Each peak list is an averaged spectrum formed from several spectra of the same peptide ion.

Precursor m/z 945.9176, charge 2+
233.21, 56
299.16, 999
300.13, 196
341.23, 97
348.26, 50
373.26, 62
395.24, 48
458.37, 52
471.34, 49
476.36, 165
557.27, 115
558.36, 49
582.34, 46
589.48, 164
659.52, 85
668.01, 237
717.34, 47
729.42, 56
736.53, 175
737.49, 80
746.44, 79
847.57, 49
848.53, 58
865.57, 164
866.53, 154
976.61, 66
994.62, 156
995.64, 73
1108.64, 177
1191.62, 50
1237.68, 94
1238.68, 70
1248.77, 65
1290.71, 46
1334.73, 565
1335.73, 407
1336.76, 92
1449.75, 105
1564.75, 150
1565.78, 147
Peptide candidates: {"YYDDPENEEFLESLK": 0.99}
Calculated monoisotopic mass: 1889.8207 Da
Bonds covered: 10 of 14
Order not shown by the fragments: E12-K15
Annotation:
a2	299.16
y4-18	458.37
y4	476.36
b4	557.27
b4 iso1	558.36
y5	589.48
y11^2	668.01
y6	736.53
y6 iso1	737.49
y7-18	847.57
y7-17	848.53
y7	865.57
y8-18	976.61
y8	994.62
y8 iso1	995.64
y9	1108.64
y10	1237.68
y10 iso1	1238.68
y11	1334.73
y11 iso1	1335.73
y12	1449.75
y13	1564.75
y13 iso1	1565.78

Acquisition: The biological source of the sample is Zea mays. Tandem mass spectra were obtained by HCD. Fragment m/z values are accurate only to about 0.5.